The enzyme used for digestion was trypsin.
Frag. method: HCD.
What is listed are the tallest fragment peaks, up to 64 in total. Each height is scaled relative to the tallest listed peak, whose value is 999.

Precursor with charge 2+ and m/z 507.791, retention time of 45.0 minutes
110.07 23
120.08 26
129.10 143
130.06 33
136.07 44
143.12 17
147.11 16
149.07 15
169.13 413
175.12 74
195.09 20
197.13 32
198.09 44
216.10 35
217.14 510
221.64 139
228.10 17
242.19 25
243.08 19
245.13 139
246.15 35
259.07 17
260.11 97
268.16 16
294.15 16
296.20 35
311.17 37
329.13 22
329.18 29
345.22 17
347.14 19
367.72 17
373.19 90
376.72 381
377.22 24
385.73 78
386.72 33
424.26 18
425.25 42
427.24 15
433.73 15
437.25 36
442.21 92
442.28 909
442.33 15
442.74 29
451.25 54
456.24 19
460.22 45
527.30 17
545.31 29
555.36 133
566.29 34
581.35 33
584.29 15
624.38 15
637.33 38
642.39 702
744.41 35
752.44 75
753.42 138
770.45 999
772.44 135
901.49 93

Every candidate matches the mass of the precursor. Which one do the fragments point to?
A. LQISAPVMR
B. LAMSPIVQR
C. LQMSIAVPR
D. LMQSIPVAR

Chosen: D (LMQSIPVAR). b and y ions matched: 3 for A, 3 for B, 9 for C and 14 for D.

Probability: 99%
Peak identities:
169.13,int PV-CO
175.12,y1
197.13,int PV
198.09,int QS-H2O
216.10,int QS
217.14,a2
221.64,y4^2
245.13,b2
246.15,y2
260.11,int MQ
268.16,int PVA
311.17,int QSI-H2O
329.13,int MQS-H2O
329.18,int QSI
345.22,y3
347.14,int MQS
373.19,b3
376.72,y7-H2O^2
377.22,y7-NH3^2
385.73,y7^2
425.25,y4-NH3
442.21,b4-H2O
442.28,y4
442.74,y8-NH3^2
451.25,y8^2
460.22,b4
555.36,y5
624.38,y6-H2O
642.39,y6
752.44,y7-H2O
753.42,y7-NH3
770.45,y7
901.49,y8